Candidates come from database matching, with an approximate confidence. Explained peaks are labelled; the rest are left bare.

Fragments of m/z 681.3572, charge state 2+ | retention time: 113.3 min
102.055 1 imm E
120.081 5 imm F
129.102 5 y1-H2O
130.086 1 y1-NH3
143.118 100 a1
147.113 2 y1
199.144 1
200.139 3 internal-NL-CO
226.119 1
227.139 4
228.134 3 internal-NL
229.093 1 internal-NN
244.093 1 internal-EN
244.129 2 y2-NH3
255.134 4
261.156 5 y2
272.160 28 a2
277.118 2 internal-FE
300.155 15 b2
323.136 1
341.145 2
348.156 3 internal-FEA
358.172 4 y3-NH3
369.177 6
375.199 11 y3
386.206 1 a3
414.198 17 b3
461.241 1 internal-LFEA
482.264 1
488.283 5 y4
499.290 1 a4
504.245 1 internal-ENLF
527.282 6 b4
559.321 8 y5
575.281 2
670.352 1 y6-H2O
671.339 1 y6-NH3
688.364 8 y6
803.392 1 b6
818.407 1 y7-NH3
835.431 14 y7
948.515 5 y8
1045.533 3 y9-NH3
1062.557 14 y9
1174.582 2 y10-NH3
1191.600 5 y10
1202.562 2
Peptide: (cam)-LENLFEALNNK - 85%
Precursor mass error: +0.9 ppm; Explained intensity: 92%; Bonds covered: 10 of 10; From protein: Caspase-14 (CASP14, P31944); Protein's organism: Homo sapiens; Observed mass: 1360.700 Da

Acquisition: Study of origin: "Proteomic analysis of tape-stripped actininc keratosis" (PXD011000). The specimen is from Homo sapiens. Tape-stripped stratum corneum; RapiGest extraction with sonication and heating, TCEP reduction, iodoacetamide alkylation, trypsin digestion, Oasis HLB desalting; label-free LC-MS/MS on Q Exactive. Recorded for this sample: material: skin stratum corneum (tape strip); clinical group: actinic keratosis lesion. Protease used: trypsin. The instrument in this experiment was Q Exactive; ions were fragmented by HCD.